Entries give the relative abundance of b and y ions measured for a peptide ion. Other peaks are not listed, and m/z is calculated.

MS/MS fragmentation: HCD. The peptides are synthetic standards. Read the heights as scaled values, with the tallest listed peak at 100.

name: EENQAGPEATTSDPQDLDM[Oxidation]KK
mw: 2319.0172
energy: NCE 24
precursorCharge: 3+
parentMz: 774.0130
masses: [259.092, 373.135, 422.243, 495.750, 501.194, 537.270, 553.263, 572.231, 596.779, 629.253, 647.303, 650.354, 697.827, 733.346, 765.381, 797.867, 846.393, 874.904, 910.423, 974.452, 990.492, 1031.473, 1105.519, 1192.551, 1293.599]
heights: [6, 3, 3, 13, 5, 1, 1, 8, 2, 2, 4, 2, 6, 7, 1, 1, 36, 100, 51, 5, 12, 10, 1, 1, 1]
ann: ["b2", "b3", "y3", "y8++", "b4", "y4", "y9++", "b5", "y10++", "b6", "y11++", "y5", "y12++", "y13++", "y6", "y14++", "y15++", "y16++", "y17++", "y18++", "y8", "y19++", "y9", "y10", "y11"]

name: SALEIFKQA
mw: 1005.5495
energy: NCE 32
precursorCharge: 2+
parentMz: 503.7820
masses: [159.076, 218.114, 247.142, 272.160, 303.684, 346.208, 401.203, 424.747, 459.258, 460.266, 493.277, 514.287, 606.361, 661.356, 735.404, 848.488, 917.509]
heights: [100, 49, 3, 74, 5, 78, 75, 14, 2, 3, 85, 20, 88, 9, 74, 28, 6]
ann: ["b2", "y2", "y4++", "b3", "y5++", "y3", "b4", "y7++", "b8++", "y8++", "y4", "b5", "y5", "b6", "y6", "y7", "b8"]

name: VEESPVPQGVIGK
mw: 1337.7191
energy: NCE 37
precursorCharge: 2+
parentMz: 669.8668
masses: [147.113, 204.134, 229.118, 317.218, 349.713, 358.161, 416.287, 445.193, 473.308, 542.246, 601.367, 698.420, 797.488, 894.541, 981.573, 1110.615]
heights: [4, 11, 50, 13, 8, 9, 2, 3, 14, 3, 3, 100, 5, 20, 8, 4]
ann: ["y1", "y2", "b2", "y3", "y7++", "b3", "y4", "b4", "y5", "b5", "y6", "y7", "y8", "y9", "y10", "y11"]

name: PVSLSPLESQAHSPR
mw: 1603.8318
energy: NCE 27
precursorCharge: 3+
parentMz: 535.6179
masses: [197.128, 248.635, 272.172, 284.160, 359.204, 391.699, 397.245, 456.220, 484.277, 496.263, 512.762, 561.289, 567.300, 604.805, 661.347, 694.413, 695.358, 704.863, 754.397, 782.390, 823.456, 911.433, 1024.517, 1121.570, 1208.602]
heights: [24, 2, 5, 9, 10, 5, 2, 2, 5, 8, 3, 56, 7, 49, 9, 2, 3, 100, 18, 11, 2, 8, 3, 9, 3]
ann: ["b2", "y4++", "y2", "b3", "y3", "y7++", "b4", "y8++", "b5", "y4", "y9++", "y10++", "y5", "y11++", "y12++", "b7", "y6", "y13++", "y14++", "y7", "b8", "y8", "y9", "y10", "y11"]

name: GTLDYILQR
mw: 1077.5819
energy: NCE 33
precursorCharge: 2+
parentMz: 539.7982
masses: [159.076, 175.119, 272.160, 303.178, 346.708, 387.187, 416.262, 529.346, 550.251, 663.335, 692.409, 807.436, 920.520]
heights: [16, 16, 2, 17, 2, 8, 60, 60, 4, 1, 79, 100, 26]
ann: ["b2", "y1", "b3", "y2", "y5++", "b4", "y3", "y4", "b5", "b6", "y5", "y6", "y7"]

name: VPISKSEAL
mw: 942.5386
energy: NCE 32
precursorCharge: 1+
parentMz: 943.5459
masses: [197.128, 310.213, 397.245, 525.340, 547.309, 612.372, 634.341, 741.414, 812.451, 844.477]
heights: [60, 40, 53, 84, 39, 43, 91, 73, 100, 43]
ann: ["b2", "b3", "b4", "b5", "y5", "b6", "y6", "b7", "b8", "y8"]

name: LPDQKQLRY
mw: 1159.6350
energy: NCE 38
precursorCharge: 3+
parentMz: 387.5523
masses: [182.081, 211.144, 326.171, 338.182, 354.214, 418.243, 451.266, 475.756, 524.283, 579.325, 707.420, 710.383, 835.478, 950.505]
heights: [7, 3, 4, 31, 8, 5, 57, 11, 9, 100, 58, 1, 46, 49]
ann: ["y1", "b2", "b3", "y2", "y5++", "y6++", "y3", "y7++", "y8++", "y4", "y5", "b6", "y6", "y7"]

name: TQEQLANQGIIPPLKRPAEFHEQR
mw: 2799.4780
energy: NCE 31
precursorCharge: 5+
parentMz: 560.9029
masses: [175.119, 230.114, 285.143, 303.178, 358.677, 359.156, 432.220, 487.215, 503.276, 507.244, 535.627, 569.279, 573.321, 585.294, 600.299, 630.023, 649.342, 671.336, 705.884, 716.347, 754.410, 785.379, 802.936, 859.478, 916.021, 944.531, 970.459, 1013.480]
heights: [4, 13, 2, 9, 3, 4, 2, 12, 21, 1, 100, 1, 8, 2, 15, 9, 4, 8, 6, 3, 48, 1, 67, 9, 2, 2, 1, 2]
ann: ["y1", "b2", "y4++", "y2", "y5++", "b3", "y3", "b4", "y12+++", "y8++", "y13+++", "y4", "y14+++", "y9++", "b5", "y16+++", "y10++", "b6", "y11++", "y5", "y12++", "b7", "y13++", "y14++", "y15++", "y16++", "b9", "y8"]

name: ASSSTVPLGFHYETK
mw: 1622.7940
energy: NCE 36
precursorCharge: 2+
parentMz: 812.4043
masses: [147.113, 159.076, 246.108, 248.160, 377.203, 434.188, 497.753, 540.266, 546.280, 646.338, 677.325, 824.394, 881.415, 994.499, 1091.552, 1190.620, 1291.668, 1378.700]
heights: [9, 17, 9, 17, 6, 5, 2, 25, 10, 4, 39, 7, 28, 12, 100, 8, 2, 2]
ann: ["y1", "b2", "b3", "y2", "y3", "b5", "y8++", "y4", "y9++", "y11++", "y5", "y6", "y7", "y8", "y9", "y10", "y11", "y12"]

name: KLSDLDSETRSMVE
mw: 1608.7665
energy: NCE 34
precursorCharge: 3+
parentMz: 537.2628
masses: [148.060, 242.186, 247.129, 329.218, 444.245, 557.329, 573.293, 616.810, 621.302, 672.356, 682.330, 722.350, 731.864, 759.388, 851.393, 888.431, 938.425]
heights: [100, 6, 10, 1, 9, 5, 5, 17, 2, 7, 24, 8, 9, 2, 2, 1, 2]
ann: ["y1", "b2", "y2", "b3", "b4", "b5", "b10++", "b11++", "y5", "b6", "b12++", "y6", "b13++", "b7", "y7", "b8", "y8"]

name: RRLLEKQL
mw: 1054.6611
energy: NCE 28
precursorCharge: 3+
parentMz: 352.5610
masses: [132.102, 157.108, 213.650, 270.192, 334.714, 398.761, 462.791, 668.420, 796.515]
heights: [15, 2, 1, 4, 38, 100, 21, 3, 2]
ann: ["y1", "b2++", "b3++", "b4++", "b5++", "b6++", "b7++", "b5", "b6"]